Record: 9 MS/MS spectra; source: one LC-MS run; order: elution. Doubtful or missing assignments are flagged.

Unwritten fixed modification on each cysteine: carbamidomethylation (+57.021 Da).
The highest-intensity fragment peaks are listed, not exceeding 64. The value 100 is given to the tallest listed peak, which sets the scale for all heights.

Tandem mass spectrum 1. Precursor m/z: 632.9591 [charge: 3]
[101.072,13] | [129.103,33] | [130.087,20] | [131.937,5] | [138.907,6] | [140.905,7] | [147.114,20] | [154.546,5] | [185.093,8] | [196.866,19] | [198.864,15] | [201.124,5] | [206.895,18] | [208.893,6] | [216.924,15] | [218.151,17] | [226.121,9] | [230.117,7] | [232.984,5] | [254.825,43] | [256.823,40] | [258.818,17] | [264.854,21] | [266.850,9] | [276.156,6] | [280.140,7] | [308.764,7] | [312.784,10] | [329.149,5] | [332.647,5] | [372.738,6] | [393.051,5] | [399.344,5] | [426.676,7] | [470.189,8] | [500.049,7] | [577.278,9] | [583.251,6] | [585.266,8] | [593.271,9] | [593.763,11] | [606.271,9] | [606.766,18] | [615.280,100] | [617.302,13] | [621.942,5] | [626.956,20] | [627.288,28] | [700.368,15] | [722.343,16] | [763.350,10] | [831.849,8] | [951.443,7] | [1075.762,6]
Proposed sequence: QDKDQETTTQPQQEAK and a sodium ion in place of a proton (+21.982 Da), position not fixed by the fragments
How sure: highly likely
Close rivals: -
Marked peaks:
101.07,a1
129.10,y1-H2O
130.09,y1-NH3
147.11,y1
185.09,y3²⁺
201.12,y2-NH3
218.15,y2
470.19,b4-NH3
577.28,y10²⁺
615.28,b5
626.96,precursor-H2O³⁺
627.29,precursor-NH3³⁺
722.34,y6
763.35,y13²⁺
831.85,b14-NH3²⁺
951.44,y8

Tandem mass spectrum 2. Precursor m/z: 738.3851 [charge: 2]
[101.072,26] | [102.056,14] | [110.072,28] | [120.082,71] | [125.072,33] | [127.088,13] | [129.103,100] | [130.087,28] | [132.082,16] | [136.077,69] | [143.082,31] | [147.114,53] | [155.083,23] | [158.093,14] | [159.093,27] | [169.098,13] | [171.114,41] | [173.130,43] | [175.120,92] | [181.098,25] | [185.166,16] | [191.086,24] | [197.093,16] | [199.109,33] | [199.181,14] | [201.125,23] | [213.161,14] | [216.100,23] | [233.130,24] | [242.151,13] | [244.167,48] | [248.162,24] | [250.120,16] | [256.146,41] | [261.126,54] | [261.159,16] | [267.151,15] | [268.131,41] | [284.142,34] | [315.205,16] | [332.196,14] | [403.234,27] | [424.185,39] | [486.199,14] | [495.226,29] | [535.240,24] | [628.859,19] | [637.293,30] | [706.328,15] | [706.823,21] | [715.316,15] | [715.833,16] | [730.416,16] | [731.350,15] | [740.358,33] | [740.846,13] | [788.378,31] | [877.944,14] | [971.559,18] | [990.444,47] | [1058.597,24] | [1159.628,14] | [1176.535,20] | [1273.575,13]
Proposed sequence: SMPTSGAIDLVAANK as its M+1 isotope
How sure: highly likely
Close rivals: -
PTMs: none; Order taken from the database: S1-M2, P3-T4, G6-I8, D9-V11
Marked peaks:
129.10,y1-H2O
130.09,y1-NH3
147.11,y1
191.09,a2
261.16,y2
332.20,y3
403.23,y4
628.86,y13²⁺
730.42,y7
971.56,y10
1058.60,y11

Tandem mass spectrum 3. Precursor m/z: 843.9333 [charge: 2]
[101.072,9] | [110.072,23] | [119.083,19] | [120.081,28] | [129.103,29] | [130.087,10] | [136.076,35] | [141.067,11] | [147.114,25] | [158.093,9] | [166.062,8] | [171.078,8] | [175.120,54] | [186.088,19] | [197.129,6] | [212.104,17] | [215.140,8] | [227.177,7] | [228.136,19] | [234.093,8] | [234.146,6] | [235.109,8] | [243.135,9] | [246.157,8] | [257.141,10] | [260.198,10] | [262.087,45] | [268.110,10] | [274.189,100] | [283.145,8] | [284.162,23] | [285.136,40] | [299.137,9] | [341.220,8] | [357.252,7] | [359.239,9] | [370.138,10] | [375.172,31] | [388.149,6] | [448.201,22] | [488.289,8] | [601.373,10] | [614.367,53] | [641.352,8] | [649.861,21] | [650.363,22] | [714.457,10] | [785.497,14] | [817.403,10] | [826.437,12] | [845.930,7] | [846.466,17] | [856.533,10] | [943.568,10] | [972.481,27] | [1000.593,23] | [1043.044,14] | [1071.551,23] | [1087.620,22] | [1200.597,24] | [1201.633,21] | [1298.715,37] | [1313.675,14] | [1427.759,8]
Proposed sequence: GGASDPNSGSAALLEIAR as its M+1 isotope
How sure: almost certain
Close rivals: -
PTMs: none; Order taken from the database: G1-A3, S4-D5, P6-N7
Marked peaks:
158.09,a3
175.12,y1
186.09,b3
246.16,y2
299.14,int. PNS
359.24,y3
370.14,b5-H2O
388.15,b5
488.29,y4
601.37,y5
641.35,y13-NH3²⁺
649.86,y13²⁺
650.36,y13²⁺ isotope
714.46,y6
785.50,y7
856.53,y8
943.57,y9
1000.59,y10
1087.62,y11
1298.72,y13

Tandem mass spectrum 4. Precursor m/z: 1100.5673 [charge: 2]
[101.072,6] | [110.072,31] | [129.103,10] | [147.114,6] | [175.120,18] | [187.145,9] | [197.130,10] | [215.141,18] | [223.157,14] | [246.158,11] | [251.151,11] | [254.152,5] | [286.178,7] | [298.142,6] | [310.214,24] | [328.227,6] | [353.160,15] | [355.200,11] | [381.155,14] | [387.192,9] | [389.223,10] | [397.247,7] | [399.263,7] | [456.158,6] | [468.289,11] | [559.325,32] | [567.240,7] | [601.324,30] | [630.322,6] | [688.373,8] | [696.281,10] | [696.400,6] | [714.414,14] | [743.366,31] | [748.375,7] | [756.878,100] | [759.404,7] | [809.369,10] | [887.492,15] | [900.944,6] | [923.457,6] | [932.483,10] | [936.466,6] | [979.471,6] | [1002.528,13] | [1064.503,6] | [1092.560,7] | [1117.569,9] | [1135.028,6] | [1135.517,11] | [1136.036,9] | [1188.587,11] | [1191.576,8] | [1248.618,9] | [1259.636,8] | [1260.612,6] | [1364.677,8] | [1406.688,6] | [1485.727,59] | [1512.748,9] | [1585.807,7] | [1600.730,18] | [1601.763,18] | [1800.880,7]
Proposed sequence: ITLASLDPEAADDKAEPSSLR as its M+1 isotope
How sure: almost certain
Close rivals: -
PTMs: none; Order taken from the database: I1-T2, S5-L6, P8-E9, P17-L20
Marked peaks:
175.12,y1
187.15,a2
197.13,b2-H2O
215.14,b2
286.18,int. TLA
298.14,int. PEA
310.21,b3-H2O
328.23,b3
387.19,int. ASLD
399.26,b4
468.29,b5-H2O
559.33,y5
630.32,y12²⁺
688.37,y6
696.40,b7-H2O
714.41,b7
743.37,y14²⁺
759.40,y7
887.49,y8
900.94,y17²⁺
936.47,y18²⁺
1002.53,y9
1117.57,y10
1188.59,y11
1259.64,y12
1485.73,y14
1600.73,y15
1800.88,y17

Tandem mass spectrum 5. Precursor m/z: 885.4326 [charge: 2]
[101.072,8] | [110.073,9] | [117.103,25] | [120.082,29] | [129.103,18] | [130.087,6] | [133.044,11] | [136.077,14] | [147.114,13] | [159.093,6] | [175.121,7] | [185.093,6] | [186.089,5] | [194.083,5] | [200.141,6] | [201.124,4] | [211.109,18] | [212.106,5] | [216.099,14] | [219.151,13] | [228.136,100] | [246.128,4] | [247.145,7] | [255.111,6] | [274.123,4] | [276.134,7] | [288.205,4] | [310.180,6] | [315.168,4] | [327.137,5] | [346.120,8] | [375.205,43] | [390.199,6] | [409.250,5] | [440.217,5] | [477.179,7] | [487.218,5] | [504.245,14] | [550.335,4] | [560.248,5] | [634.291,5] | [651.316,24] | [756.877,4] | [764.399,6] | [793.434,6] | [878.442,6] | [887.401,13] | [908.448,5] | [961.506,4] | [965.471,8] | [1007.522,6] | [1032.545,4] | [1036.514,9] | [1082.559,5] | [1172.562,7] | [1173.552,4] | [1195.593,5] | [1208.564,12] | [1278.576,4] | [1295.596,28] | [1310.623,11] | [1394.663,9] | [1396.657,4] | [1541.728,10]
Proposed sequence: VQFVSGDASNIFNNEK as its M+1 isotope
How sure: almost certain
Close rivals: -
PTMs: none; Order taken from the database: V1-Q2, G6-D7, N14-E15
Marked peaks:
101.07,immonium Q
120.08,immonium F
129.10,y1-H2O
130.09,y1-NH3
147.11,y1
200.14,a2
211.11,b2-NH3
219.15,int. FV-CO
228.14,b2
247.15,int. FV
276.13,int. QF
315.17,int. SNI
375.21,b3
390.20,y3
487.22,y4-NH3
504.25,y4
634.29,y5-NH3
651.32,y5
764.40,y6
878.44,y7
965.47,y8
1036.51,y9
1208.56,y11
1278.58,y12-NH3
1295.60,y12
1394.66,y13
1541.73,y14

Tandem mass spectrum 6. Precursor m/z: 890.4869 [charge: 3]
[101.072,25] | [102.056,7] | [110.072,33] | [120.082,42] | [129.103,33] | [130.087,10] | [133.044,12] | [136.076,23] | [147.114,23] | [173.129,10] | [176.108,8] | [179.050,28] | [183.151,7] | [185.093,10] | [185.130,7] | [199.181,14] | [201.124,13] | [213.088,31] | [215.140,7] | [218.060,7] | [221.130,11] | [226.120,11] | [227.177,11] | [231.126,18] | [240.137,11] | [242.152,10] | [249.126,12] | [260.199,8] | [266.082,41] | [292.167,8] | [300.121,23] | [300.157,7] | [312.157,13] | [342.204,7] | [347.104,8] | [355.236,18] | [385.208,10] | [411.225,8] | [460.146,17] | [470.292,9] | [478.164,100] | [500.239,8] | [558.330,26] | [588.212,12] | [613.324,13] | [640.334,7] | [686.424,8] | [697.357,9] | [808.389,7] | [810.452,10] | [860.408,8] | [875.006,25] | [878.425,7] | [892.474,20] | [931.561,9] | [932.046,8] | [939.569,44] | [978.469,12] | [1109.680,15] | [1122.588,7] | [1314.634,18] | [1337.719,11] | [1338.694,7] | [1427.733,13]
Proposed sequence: FTGCEIVIPDVSQLGLPGVKPQSVK as its M+1 isotope
How sure: highly likely
Close rivals: -
PTMs: only the fixed ones; Order taken from the database: F1-T2, G3-V7, P9-L14, G15-L16, P17-V19, P21-V24
Marked peaks:
101.07,immonium Q
102.06,immonium E
120.08,immonium F
129.10,y1-H2O
130.09,y1-NH3
133.04,immonium C(cam)
147.11,y1
221.13,a2
249.13,b2
312.16,int. PDV
342.20,int. EIV
347.10,int. GCE
470.29,y9²⁺
558.33,y5
640.33,int. PDVSQL
686.42,y6
875.01,y17²⁺
931.56,y18²⁺
939.57,y9
1109.68,y11

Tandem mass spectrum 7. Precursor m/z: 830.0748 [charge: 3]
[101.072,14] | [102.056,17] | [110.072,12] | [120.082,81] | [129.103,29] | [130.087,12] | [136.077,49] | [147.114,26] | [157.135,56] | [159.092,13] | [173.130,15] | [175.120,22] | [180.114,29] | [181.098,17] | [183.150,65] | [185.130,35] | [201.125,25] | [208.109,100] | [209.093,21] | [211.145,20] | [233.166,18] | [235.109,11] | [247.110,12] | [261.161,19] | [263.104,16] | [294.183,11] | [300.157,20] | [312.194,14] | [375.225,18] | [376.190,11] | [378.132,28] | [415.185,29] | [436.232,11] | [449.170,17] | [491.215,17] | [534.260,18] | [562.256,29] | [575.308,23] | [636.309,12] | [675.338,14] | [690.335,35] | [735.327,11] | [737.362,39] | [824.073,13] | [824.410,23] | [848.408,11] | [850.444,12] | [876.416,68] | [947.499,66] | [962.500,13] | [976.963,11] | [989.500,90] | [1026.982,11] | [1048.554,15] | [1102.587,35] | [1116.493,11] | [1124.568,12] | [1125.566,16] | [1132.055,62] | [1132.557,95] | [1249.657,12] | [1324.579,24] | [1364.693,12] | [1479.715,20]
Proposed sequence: QPPITFELYDDVTPITAENFR with a sodium ion in place of a proton (+21.982 Da) (unlocalised)
How sure: about even
Close rivals: -
Marked peaks:
101.07,a1
102.06,immonium E
120.08,immonium F
136.08,immonium Y
175.12,y1
208.11,b2-H2O
209.09,b2-NH3
294.18,int. PIT-H2O
312.19,int. PIT
436.23,y3
636.31,y5
737.36,y6
824.07,precursor-H2O³⁺
824.41,precursor-NH3³⁺
850.44,y7
947.50,y8
1026.98,y17²⁺
1048.55,y9
1132.06,y19²⁺
1132.56,y19²⁺ isotope
1324.58,b11-NH3

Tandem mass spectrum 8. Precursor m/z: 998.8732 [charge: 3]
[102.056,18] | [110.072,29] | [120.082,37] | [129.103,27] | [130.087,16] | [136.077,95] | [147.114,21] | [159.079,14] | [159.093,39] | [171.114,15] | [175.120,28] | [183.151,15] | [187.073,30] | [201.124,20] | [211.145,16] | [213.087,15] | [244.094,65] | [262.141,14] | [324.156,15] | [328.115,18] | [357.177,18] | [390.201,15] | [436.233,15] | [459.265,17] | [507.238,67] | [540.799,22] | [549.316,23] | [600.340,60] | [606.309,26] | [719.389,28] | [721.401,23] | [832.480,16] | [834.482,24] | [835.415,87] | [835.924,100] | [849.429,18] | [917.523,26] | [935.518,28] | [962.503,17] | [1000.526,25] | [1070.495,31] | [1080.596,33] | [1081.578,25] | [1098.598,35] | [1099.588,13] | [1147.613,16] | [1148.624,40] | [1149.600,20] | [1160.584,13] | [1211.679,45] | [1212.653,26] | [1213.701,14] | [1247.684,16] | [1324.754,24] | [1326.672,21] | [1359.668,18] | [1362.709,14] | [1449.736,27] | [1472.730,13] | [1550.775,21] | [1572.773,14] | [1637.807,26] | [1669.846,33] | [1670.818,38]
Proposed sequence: LGQHITALTYLLPPEWTNTMLPLQDK as its M+1 isotope
How sure: almost certain
Close rivals: -
PTMs: none; Order taken from the database: L1-G2, Q3-H4, T6-A7, P14-W16, T17-L21, P22-L23
Marked peaks:
102.06,immonium E
110.07,immonium H
129.10,y1-H2O
130.09,y1-NH3
136.08,immonium Y
147.11,y1
159.09,immonium W
171.11,b2
183.15,int. LP-CO
211.15,int. LP
244.09,int. QD
262.14,y2
324.16,int. PPE
357.18,int. LQD
390.20,y3
436.23,b4
459.27,b9-H2O²⁺
540.80,b10-H2O²⁺
549.32,b5
600.34,y5
721.40,b7
834.48,b8
835.42,y14²⁺
835.92,y14²⁺ isotope
917.52,b9-H2O
935.52,b9
1080.60,b10-H2O
1081.58,b10-NH3
1098.60,b10
1160.58,y10
1211.68,b11
1324.75,b12
1572.77,y13
1669.85,y14

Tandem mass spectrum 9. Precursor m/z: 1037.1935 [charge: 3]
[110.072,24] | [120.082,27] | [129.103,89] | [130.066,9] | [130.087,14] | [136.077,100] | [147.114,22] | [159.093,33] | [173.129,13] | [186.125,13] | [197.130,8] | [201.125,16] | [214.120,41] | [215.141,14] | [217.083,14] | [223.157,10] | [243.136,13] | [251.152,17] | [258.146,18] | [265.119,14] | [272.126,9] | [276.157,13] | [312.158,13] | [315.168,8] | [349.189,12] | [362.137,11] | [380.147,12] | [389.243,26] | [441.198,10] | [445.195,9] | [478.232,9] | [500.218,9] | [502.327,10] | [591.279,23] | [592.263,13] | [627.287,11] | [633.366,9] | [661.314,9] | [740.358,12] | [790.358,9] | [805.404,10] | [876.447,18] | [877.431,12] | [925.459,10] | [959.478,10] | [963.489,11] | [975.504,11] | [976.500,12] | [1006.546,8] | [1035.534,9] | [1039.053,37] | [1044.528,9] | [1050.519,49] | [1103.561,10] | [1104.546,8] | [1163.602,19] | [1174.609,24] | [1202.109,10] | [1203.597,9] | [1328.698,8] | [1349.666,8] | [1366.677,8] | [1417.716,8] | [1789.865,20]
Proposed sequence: GGVYTDIDTVGLKPVDEWISNSEMILEK as its M+1 isotope
How sure: almost certain
Close rivals: -
PTMs: none; Order taken from the database: G1-V3, D6-I7, D8-V10, G11-L12, P14-E17, N21-E23
Marked peaks:
129.10,y1-H2O
130.07,y2-NH3²⁺
130.09,y1-NH3
136.08,immonium Y
147.11,y1
159.09,immonium W
173.13,int. TV-CO
186.13,a3
197.13,int. PV
201.13,int. TV
214.12,b3
215.14,int. LE-CO
217.08,int. TD
243.14,int. LE
258.15,y2-H2O
265.12,int. YT
276.16,y2
312.16,int. PVD
315.17,int. ISN
362.14,int. YTD-H2O
380.15,int. YTD
389.24,y3
441.20,int. PVDE
445.20,int. TDID
478.23,b5
502.33,y4
633.37,y5
959.48,y16²⁺
963.49,y8
1035.53,y18-H2O²⁺
1044.53,y18²⁺
1050.52,y9
1163.60,y10
1202.11,y21²⁺
1349.67,y11
1366.68,y24²⁺
1789.87,y15

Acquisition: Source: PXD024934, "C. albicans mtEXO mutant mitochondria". Species of origin: Candida albicans. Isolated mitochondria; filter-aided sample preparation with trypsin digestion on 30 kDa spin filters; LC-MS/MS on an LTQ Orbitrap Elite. Digestion of the proteins employed trypsin. Fragmentation was carried out by HCD, with LTQ Orbitrap Elite as the instrument.